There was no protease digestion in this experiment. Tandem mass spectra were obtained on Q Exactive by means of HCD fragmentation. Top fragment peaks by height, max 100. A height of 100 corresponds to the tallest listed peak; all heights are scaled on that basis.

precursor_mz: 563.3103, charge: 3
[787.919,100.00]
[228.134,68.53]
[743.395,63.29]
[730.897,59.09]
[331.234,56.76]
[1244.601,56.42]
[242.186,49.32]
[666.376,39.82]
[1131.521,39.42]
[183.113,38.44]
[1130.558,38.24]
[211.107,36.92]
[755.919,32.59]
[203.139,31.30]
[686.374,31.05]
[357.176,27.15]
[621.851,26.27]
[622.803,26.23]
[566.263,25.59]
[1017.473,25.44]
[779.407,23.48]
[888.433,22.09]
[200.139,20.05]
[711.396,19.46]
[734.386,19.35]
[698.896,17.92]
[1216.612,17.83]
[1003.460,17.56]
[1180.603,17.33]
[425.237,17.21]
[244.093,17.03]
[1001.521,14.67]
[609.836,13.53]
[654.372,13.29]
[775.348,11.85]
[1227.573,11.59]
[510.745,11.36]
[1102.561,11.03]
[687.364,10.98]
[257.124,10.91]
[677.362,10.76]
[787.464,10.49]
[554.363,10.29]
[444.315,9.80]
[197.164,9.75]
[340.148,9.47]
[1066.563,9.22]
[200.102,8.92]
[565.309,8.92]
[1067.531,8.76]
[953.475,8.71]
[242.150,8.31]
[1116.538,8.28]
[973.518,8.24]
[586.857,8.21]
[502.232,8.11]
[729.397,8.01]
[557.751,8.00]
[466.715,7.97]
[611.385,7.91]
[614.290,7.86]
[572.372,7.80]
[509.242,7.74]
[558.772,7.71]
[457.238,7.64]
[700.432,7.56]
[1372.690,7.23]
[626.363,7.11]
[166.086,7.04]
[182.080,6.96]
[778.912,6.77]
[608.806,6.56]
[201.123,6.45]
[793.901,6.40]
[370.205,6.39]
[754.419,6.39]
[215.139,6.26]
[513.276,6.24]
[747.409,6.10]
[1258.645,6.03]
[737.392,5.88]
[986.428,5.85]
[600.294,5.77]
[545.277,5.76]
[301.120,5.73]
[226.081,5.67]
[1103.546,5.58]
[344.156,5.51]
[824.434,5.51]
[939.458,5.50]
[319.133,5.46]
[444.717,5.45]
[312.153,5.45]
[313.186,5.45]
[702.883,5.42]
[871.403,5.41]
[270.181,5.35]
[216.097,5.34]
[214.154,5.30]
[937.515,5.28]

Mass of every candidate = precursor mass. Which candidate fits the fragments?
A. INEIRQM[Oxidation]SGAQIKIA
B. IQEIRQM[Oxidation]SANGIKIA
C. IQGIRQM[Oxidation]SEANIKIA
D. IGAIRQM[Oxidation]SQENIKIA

Final answer: A, INEIRQM[Oxidation]SGAQIKIA. Counting the matched b and y ions gives 19 for A, 8 for B, 9 for C and 10 for D.

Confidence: high
Fragment annotation: {"y2": 203.139, "y3": 331.234, "y4": 444.315, "y5": 572.372, "y7": 700.432, "y8": 787.464, "y11²⁺": 609.836, "y12²⁺": 666.376, "y13²⁺": 730.897, "y14²⁺": 787.919, "b2": 228.134, "b3": 357.176, "b5": 626.363, "b6": 754.419, "b10": 1116.538, "b10²⁺": 558.772, "b11": 1244.601, "b11²⁺": 622.803, "b13²⁺": 743.395, "y13-CH4SO²⁺": 698.896, "y14-CH4SO²⁺": 755.919, "y14-H2O²⁺": 778.912, "y14-NH3²⁺": 779.407, "b2-NH3": 211.107, "b3-NH3": 340.148, "b6-NH3": 737.392, "b11-CH4SO": 1180.603, "b11-NH3": 1227.573, "b11-NH3²⁺": 614.290, "b13-H2O²⁺": 734.386, "a2": 200.139, "a11": 1216.612, "internal AQ": 200.102, "internal QI-CO": 214.154, "internal SGA": 216.097, "internal NE-H2O": 226.081, "internal QI": 242.150, "internal IK": 242.186, "internal NE": 244.093, "internal GAQ": 257.124, "internal AQI": 313.186, "internal SGAQ": 344.156, "internal GAQI": 370.205, "internal NEIR": 513.276}